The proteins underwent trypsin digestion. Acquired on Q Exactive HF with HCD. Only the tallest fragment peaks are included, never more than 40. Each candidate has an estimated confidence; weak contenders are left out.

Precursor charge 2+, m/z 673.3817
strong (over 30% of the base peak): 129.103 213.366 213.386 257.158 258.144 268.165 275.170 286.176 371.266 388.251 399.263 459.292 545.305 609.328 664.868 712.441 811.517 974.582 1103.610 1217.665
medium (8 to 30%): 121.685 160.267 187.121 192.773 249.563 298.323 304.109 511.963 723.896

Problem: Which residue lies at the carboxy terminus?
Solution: Lysine, i.e. K.

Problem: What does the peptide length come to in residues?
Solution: It contains 11 residues.

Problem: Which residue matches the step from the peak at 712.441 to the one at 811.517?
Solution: gap=99.076; residue=valine (V); residue mass=99.068

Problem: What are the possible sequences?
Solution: KNEYVVRPVNK (99%)

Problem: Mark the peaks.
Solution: y1-H2O (129.103), y10^2 (609.328), parent-NH3^2 (664.868), y6 (712.441), y7 (811.517), y8 (974.582), y9 (1103.610), y10 (1217.665)

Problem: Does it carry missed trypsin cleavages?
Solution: The chain stayed uncut after K1, which makes 1.